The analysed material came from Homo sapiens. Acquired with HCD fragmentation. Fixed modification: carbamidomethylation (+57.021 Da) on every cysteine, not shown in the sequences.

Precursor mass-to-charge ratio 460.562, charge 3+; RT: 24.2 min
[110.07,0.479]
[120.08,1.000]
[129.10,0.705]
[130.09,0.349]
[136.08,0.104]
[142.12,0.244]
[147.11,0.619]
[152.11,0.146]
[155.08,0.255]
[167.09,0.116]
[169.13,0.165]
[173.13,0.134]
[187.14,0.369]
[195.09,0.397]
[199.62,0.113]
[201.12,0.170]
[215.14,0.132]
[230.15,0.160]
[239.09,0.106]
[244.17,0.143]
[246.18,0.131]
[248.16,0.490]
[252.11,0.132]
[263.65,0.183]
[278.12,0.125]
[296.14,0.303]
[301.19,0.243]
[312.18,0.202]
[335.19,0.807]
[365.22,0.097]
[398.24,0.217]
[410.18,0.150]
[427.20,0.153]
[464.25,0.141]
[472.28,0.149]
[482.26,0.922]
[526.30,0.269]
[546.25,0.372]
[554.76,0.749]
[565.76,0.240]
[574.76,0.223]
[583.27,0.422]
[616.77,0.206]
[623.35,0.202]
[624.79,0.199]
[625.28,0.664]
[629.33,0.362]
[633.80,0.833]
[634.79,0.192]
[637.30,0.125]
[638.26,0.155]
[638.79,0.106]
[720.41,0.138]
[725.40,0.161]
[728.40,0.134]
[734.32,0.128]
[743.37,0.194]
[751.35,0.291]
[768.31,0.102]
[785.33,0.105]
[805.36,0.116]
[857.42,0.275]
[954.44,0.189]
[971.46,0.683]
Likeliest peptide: LTGHNNNFFSTK (near certain)
Explained intensity: 73% | Bond coverage: 11 of 11 | Protein match: Ficolin-1 (FCN1, O00602) | Location: 248-259 | Neutral mass: 1378.664 Da
Peak assignments:
[110.07,0.479] H immonium
[120.08,1.000] F immonium
[129.10,0.705] y1-H2O
[130.09,0.349] y1-NH3
[136.08,0.104] unknown
[142.12,0.244] unknown
[147.11,0.619] y1
[152.11,0.146] unknown
[155.08,0.255] unknown
[167.09,0.116] internal GH-CO
[169.13,0.165] unknown
[173.13,0.134] unknown
[187.14,0.369] a2
[195.09,0.397] internal GH
[199.62,0.113] unknown
[201.12,0.170] unknown
[215.14,0.132] b2
[230.15,0.160] y2-H2O
[239.09,0.106] unknown
[244.17,0.143] a3
[246.18,0.131] unknown
[248.16,0.490] y2
[252.11,0.132] internal HN
[263.65,0.183] unknown
[278.12,0.125] internal TGH-H2O
[296.14,0.303] internal TGH
[301.19,0.243] unknown
[312.18,0.202] unknown
[335.19,0.807] y3
[365.22,0.097] unknown
[398.24,0.217] unknown
[410.18,0.150] internal TGHN
[427.20,0.153] unknown
[464.25,0.141] y4-H2O
[472.28,0.149] unknown
[482.26,0.922] y4
[526.30,0.269] unknown
[546.25,0.372] y9-NH3++
[554.76,0.749] y9++
[565.76,0.240] unknown
[574.76,0.223] y10-NH3++
[583.27,0.422] y10++
[616.77,0.206] unknown
[623.35,0.202] unknown
[624.79,0.199] y11-H2O++
[625.28,0.664] y11-NH3++
[629.33,0.362] y5
[633.80,0.833] y11++
[634.79,0.192] unknown
[637.30,0.125] b6
[638.26,0.155] unknown
[638.79,0.106] unknown
[720.41,0.138] unknown
[725.40,0.161] unknown
[728.40,0.134] unknown
[734.32,0.128] b7-NH3
[743.37,0.194] y6
[751.35,0.291] b7
[768.31,0.102] unknown
[785.33,0.105] unknown
[805.36,0.116] unknown
[857.42,0.275] y7
[954.44,0.189] y8-NH3
[971.46,0.683] y8